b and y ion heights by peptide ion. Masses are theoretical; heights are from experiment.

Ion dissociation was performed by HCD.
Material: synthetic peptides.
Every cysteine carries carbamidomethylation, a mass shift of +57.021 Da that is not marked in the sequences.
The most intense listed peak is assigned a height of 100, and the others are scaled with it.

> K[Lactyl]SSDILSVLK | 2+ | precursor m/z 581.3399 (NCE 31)
147.11 44 y1
260.20 32 y2
288.16 51 b2
359.27 16 y3
375.19 21 b3
402.21 3 b7(2+)
446.30 39 y4
490.21 22 b4
508.29 1 b9(2+)
559.38 34 y5
603.30 15 b5
672.47 28 y6
787.49 32 y7
803.41 4 b7
874.52 100 y8
902.48 2 b8
961.56 82 y9
1015.57 1 b9

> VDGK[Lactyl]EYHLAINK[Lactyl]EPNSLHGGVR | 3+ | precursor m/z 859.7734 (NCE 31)
175.12 23 y1
215.10 4 b2
263.15 13 y5(2+)
272.12 1 b3
274.19 1 y2
363.21 1 y7(2+)
388.23 28 y4
420.23 6 y8(2+)
451.21 6 b7(2+)
468.75 28 y9(2+)
507.75 3 b8(2+)
525.29 13 y5
533.28 5 y10(2+)
599.81 2 b10(2+)
601.28 5 b5
638.37 6 y6
690.35 1 y12(2+)
725.41 8 y7
756.89 10 b12(2+)
764.35 1 b6
821.41 3 b13(2+)
838.96 3 y15(2+)
839.45 13 y8
901.41 11 b7
907.49 3 y16(2+)
936.50 100 y9
970.47 2 b16(2+)
989.02 4 y17(2+)
1014.49 7 b8
1053.54 1 y18(2+)
1065.54 9 y10
1085.53 11 b9
1095.54 8 b18(2+)
1198.61 6 b10
1239.62 1 y21(2+)
1265.66 7 y11
1312.65 7 b11
1379.70 5 y12
1512.77 2 b12
1641.81 6 b13
1852.91 1 b15

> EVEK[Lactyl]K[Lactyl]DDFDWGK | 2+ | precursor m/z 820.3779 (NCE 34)
147.11 15 y1
204.13 2 y2
229.12 3 b2
558.28 6 b4
652.31 100 y5
767.34 89 y6
882.36 98 y7

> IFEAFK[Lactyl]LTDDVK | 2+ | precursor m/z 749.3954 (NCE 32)
147.11 48 y1
246.18 43 y2
261.16 100 b2
361.21 16 y3
390.20 43 b3
445.75 4 y7(2+)
461.24 17 b4
476.24 29 y4
519.28 3 y8(2+)
577.28 59 y5
608.31 9 b5
690.37 57 y6
692.85 4 y11(2+)
808.42 1 b6
890.48 52 y7
1022.56 1 b8
1037.55 45 y8
1108.59 65 y9
1137.58 1 b9
1237.63 49 y10
1351.68 2 b11
1384.70 6 y11

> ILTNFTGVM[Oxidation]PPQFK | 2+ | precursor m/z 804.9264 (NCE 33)
147.11 5 y1
227.18 20 b2
294.18 7 y2
328.22 5 b3
422.24 2 y3
519.29 11 y4
589.33 3 b5
616.35 100 y5
763.38 17 y6
862.45 4 y7
919.47 21 y8
1020.52 27 y9
1167.59 10 y10
1281.63 5 y11
1382.68 5 y12

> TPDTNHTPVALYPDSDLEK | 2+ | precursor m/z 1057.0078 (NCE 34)
147.11 21 y1
199.11 5 b2
276.16 16 y2
314.13 6 b3
389.24 19 y3
504.27 11 y4
517.75 6 b10(2+)
529.23 13 b5
591.30 28 y5
666.28 29 b6
767.33 39 b7
803.38 100 y7
963.45 11 b9
966.44 34 y8
1034.49 20 b10
1079.53 10 y9
1147.57 13 b11
1150.56 13 y10
1310.64 24 b12
1346.68 60 y12
1447.73 9 y13

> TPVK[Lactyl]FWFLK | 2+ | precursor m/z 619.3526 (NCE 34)
147.11 77 y1
199.11 34 b2
260.20 46 y2
298.18 26 b3
407.27 42 y3
416.22 7 b6(2+)
498.29 16 b4
568.83 57 y8(2+)
593.34 36 y4
645.36 12 b5
740.41 43 y5
940.53 100 y6
978.51 8 b7
1039.60 59 y7
1136.65 21 y8

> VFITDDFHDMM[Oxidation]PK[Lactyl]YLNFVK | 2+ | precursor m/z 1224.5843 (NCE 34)
147.11 42 y1
246.18 22 y2
247.14 100 b2
393.25 42 y3
507.29 38 y4
620.38 21 y5
783.44 21 y6
983.56 16 y7
1080.61 40 y8
1090.48 37 b9
1221.52 49 b10
1368.56 36 b11